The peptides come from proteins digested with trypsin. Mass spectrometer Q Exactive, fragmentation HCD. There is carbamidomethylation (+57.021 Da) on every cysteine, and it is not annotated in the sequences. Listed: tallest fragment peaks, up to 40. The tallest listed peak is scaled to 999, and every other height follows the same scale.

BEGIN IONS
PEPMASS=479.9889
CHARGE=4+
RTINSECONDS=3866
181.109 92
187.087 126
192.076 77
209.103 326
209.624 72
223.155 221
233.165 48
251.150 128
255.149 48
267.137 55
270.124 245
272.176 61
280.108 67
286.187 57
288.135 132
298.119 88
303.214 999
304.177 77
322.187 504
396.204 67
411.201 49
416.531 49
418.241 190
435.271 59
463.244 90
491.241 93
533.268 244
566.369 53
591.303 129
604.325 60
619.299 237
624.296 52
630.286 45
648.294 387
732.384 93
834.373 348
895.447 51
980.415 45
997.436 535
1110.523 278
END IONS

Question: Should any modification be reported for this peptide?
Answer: Nope.

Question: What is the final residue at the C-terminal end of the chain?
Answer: R, arginine.

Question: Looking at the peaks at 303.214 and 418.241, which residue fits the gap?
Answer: The distance between the peaks is 115.027, which fits the residue mass of aspartate (D), 115.027.

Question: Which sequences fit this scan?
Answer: GLEWLAHIYWDDDKR
Confidence in the match: 99%

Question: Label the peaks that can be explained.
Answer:
181.109	int AH-28
209.103	int AH
209.624	y3^2+
223.155	int HI-28
251.150	int HI
267.137	y4^2+
286.187	y2-17
303.214	y2
322.187	int LAH
416.531	y9^3+
418.241	y3
435.271	int LAHI
533.268	y4
624.296	y9^2+
630.286	y5-18
648.294	y5
834.373	y6
980.415	y7-17
997.436	y7
1110.523	y8

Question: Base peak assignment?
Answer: m/z 303.214 is assigned as y2, that is, the last 2 residues (KR), charge 1+.

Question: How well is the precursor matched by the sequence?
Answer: The theoretical value, m/z 479.9877, yields a relative error of +2.5 ppm.